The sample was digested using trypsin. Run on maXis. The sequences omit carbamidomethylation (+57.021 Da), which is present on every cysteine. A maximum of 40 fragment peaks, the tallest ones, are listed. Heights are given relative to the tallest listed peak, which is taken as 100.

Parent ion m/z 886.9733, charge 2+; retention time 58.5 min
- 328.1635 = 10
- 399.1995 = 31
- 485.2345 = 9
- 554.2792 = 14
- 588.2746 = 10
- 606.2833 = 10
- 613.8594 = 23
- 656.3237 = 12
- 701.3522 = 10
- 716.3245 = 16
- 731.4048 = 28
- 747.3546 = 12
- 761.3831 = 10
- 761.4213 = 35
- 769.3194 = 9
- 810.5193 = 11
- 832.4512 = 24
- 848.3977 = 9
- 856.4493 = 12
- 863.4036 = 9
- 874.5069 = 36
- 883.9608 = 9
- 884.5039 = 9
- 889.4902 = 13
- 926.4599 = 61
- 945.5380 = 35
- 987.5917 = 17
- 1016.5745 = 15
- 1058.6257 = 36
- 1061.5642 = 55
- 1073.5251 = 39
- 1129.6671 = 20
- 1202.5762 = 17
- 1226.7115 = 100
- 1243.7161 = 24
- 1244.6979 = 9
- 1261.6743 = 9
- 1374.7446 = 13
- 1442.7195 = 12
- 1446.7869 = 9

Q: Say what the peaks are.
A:
y7: 761.4213
y8: 874.5069
y9: 987.5917
y10: 1058.6257
y11: 1129.6671
y12: 1243.7161
y13: 1374.7446
b3: 328.1635
b4: 399.1995
b8-NH3: 769.3194

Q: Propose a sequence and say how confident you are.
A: NVNAMNAAILPVMLSSK
Probability correct: 99%
Runners-up: nothing close
Further peaks fit a co-eluting peptide: IDETLEFPLPGEEER (2+, m/z 887.43): y6 716.3245, y8 926.4599, y9 1073.5251, y10 1202.5762